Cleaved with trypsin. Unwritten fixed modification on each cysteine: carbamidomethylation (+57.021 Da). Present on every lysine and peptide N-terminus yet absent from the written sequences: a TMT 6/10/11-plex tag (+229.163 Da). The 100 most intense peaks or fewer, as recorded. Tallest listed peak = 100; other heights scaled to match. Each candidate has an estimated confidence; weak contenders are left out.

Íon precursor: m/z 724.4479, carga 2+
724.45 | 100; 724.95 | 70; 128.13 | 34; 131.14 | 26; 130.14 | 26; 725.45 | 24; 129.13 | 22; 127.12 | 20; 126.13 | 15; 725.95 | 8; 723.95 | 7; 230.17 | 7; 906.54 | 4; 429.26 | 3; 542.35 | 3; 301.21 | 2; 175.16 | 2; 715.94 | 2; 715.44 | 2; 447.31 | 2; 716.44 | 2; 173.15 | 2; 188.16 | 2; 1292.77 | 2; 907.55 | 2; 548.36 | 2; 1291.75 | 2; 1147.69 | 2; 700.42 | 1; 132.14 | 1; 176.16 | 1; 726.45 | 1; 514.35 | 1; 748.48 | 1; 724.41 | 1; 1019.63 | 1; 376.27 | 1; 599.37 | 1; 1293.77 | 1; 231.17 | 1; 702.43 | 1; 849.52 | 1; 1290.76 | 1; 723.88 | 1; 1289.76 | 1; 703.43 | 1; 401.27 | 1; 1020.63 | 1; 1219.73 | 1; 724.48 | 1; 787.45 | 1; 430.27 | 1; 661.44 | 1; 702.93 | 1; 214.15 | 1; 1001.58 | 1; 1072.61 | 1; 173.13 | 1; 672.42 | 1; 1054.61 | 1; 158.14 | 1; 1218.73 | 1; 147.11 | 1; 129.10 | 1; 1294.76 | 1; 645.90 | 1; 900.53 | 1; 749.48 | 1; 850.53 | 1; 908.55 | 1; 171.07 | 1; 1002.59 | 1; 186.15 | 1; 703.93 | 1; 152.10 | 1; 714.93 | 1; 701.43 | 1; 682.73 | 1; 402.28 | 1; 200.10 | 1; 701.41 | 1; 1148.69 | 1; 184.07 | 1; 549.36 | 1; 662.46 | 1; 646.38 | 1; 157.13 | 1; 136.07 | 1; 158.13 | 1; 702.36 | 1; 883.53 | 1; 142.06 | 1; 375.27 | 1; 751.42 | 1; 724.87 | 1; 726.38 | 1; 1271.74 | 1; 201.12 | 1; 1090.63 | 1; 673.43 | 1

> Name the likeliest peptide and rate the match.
{"AQIGTSLTAK": "99%"}

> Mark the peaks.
[(724.45, "parent++"), (724.95, "parent++ 13C"), (128.13, "reporter"), (131.14, "reporter"), (130.14, "reporter"), (725.45, "parent++ 13C2"), (129.13, "reporter"), (127.12, "reporter"), (126.13, "reporter"), (725.95, "parent++ 13C3"), (230.17, "intact tag"), (906.54, "y7"), (429.26, "b2"), (542.35, "b3"), (301.21, "b1"), (715.94, "parent-NH3++"), (715.44, "parent-H2O++"), (447.31, "y2"), (716.44, "parent-NH3++ 13C"), (907.55, "y7 13C"), (548.36, "y3"), (1147.69, "y9"), (700.42, "b5"), (132.14, "reporter 13C"), (514.35, "a3"), (748.48, "y5"), (1019.63, "y8"), (376.27, "y1"), (599.37, "b4"), (231.17, "intact tag 13C"), (849.52, "y6"), (401.27, "a2"), (1020.63, "y8 13C"), (787.45, "b6"), (430.27, "b2 13C"), (661.44, "y4"), (1001.58, "b8"), (1072.61, "b9"), (1054.61, "b9-H2O"), (900.53, "b7"), (749.48, "y5 13C"), (850.53, "y6 13C"), (908.55, "y7 13C2"), (1148.69, "y9 13C")]